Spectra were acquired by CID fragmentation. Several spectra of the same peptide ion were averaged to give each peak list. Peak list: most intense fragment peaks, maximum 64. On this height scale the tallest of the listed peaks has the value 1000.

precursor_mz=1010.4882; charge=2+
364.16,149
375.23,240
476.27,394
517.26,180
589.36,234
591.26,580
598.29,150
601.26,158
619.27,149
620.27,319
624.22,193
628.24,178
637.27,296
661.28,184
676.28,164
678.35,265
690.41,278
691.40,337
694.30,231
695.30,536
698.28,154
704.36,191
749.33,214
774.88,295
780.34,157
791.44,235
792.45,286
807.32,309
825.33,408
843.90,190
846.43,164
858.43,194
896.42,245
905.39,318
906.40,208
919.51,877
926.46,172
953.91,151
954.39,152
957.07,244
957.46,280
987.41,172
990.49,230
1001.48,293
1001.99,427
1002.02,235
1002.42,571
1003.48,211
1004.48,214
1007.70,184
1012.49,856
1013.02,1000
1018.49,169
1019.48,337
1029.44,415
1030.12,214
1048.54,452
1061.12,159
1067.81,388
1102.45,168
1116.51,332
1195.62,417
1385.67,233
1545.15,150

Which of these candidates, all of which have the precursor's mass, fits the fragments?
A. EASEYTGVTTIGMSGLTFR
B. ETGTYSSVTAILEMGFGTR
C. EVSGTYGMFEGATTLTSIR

EVSGTYGMFEGATTLTSIR, option C.

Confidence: 99%
Fragment assignments:
375.23 y(3)
476.27 y(4)
589.36 y(5)
619.27 b(6)-H2O
637.27 b(6)
676.28 b(7)-H2O
690.41 y(6)
694.30 b(7)
791.44 y(7)
807.32 b(8)-H2O
825.33 b(8)
843.90 y(16)-H2O^2
896.42 y(17)^2
919.51 y(9)
954.39 b(9)-H2O
1001.48 precursor-H2O^2
1001.99 precursor-H2O^2+i
1048.54 y(10)
1195.62 y(11)